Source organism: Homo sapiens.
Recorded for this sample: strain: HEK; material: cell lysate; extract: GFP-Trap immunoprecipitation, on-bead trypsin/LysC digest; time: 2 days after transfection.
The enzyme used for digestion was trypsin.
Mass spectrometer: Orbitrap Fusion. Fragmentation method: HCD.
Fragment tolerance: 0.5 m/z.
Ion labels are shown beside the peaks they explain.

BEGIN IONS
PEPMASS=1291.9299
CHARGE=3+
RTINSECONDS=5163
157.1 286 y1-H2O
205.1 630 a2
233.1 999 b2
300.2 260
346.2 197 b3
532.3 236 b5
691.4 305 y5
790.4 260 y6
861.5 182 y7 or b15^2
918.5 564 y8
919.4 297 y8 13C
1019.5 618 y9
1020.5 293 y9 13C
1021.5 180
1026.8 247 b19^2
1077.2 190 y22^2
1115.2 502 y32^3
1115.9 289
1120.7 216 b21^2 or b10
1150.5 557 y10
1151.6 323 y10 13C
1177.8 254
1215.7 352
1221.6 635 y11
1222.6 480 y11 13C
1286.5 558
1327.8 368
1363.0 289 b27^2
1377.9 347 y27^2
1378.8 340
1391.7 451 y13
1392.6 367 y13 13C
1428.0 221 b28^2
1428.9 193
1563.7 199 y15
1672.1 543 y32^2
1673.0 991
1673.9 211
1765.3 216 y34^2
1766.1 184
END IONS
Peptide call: TMIGEPMNFVHLTHIGSGEMGAGDGLAMTGAVQEQMR - 90%
Modified residues: none
Calculated mass: 3872.7776 Da
Matched intensity: 72%
Bond coverage: 14 of 36
From protein: CDC42 small effector protein 1 (CDC42SE1, Q9NRR8)
Neutral mass: 3872.768 Da
Residues the ladder does not order: T1-M2, G4-E5, P6-V10, H11-I15, G16-E19, M20-A22, G23-D24, G25-L26, G30-A31, Q33-R37